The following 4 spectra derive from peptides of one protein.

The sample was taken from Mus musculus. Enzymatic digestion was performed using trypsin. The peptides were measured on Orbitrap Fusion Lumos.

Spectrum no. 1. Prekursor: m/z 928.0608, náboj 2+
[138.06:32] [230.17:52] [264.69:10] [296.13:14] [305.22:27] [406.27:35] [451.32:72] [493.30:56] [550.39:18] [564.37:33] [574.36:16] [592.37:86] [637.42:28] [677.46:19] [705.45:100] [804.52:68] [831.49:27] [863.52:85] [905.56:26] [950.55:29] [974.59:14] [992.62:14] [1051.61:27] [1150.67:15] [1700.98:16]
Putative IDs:
1. (tmtpro)-TSVIVTSPESVK(tmtpro) 99%
Fragment matches: 305.22 = intact tag, 406.27 = b1, 451.32 = y1, 493.30 = b2, 550.39 = y2, 564.37 = a3, 574.36 = b3-H2O, 592.37 = b3, 637.42 = y3, 677.46 = a4, 705.45 = b4, 804.52 = b5, 863.52 = y5, 905.56 = b6, 950.55 = y6, 974.59 = b7-H2O, 1051.61 = y7, 1150.67 = y8

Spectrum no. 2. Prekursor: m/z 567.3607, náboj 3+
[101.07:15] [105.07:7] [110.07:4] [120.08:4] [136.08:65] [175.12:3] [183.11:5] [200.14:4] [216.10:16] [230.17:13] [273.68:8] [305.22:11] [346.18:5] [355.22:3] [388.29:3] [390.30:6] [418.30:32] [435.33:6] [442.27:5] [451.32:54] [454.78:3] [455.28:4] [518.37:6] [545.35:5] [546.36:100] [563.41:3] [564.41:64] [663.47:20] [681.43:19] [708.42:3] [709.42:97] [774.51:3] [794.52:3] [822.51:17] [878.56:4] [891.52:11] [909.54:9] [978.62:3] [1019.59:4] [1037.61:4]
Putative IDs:
1. (tmtpro)-LQYLSQVLK(tmtpro) 99%
Fragment matches: 101.07 = Imm-Q, 136.08 = Imm-Y, 216.10 = internal SQ, 305.22 = intact tag, 390.30 = a1, 418.30 = b1, 451.32 = y1, 518.37 = a2, 546.36 = b2, 564.41 = y2, 663.47 = y3, 681.43 = a3, 709.42 = b3, 774.51 = y4-NH3, 794.52 = a4, 822.51 = b4, 878.56 = y5, 891.52 = b5-H2O, 909.54 = b5, 1019.59 = b6-H2O, 1037.61 = b6

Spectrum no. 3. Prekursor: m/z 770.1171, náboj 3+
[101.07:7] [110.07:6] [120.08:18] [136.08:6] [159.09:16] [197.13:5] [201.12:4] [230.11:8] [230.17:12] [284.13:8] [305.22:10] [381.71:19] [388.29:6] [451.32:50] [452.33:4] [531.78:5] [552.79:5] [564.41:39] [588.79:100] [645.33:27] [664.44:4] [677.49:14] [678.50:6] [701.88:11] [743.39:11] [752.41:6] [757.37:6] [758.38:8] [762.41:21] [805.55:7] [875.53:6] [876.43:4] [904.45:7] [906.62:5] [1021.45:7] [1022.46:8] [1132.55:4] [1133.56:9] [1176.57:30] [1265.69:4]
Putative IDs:
1. (tmtpro)-RGEDMPADILTQILK(tmtpro) 99%
Fragment matches: 101.07 = Imm-Q, 230.11 = internal TQ, 284.13 = internal PAD, 305.22 = intact tag, 381.71 = b4(2+), 451.32 = y1, 564.41 = y2, 588.79 = b8(2+), 645.33 = b9(2+), 677.49 = y3, 701.88 = b10(2+), 743.39 = b11-H2O(2+), 762.41 = b4, 805.55 = y4, 876.43 = b5-NH3, 1176.57 = b8

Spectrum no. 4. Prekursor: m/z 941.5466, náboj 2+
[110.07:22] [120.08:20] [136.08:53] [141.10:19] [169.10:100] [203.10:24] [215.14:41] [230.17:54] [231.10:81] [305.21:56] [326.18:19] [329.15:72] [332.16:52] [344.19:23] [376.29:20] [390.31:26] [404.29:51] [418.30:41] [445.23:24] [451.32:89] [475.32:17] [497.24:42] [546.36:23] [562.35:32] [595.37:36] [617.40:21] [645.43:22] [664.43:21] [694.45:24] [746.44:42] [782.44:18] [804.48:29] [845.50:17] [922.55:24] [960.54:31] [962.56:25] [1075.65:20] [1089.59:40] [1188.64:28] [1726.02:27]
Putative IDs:
1. (tmtpro)-LQAEVDEVVGSK(tmtpro) 99%
Fragment matches: 305.21 = intact tag, 329.15 = internal QAE, 390.31 = a1, 418.30 = b1, 451.32 = y1, 546.36 = b2, 595.37 = y3, 617.40 = b3, 694.45 = y4, 746.44 = b4, 845.50 = b5, 922.55 = y6, 960.54 = b6, 1089.59 = b7, 1188.64 = b8

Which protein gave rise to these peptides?
Cholesterol 24-hydroxylase (Cyp46a1, Q9WVK8).

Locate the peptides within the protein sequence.
TSVIVTSPESVK (83-94), RGEDMPADILTQILK (267-281), LQAEVDEVVGSK (328-339), LQYLSQVLK (350-358).

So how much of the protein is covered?
The sequence coverage is 48 of 500 residues, equal to 10%.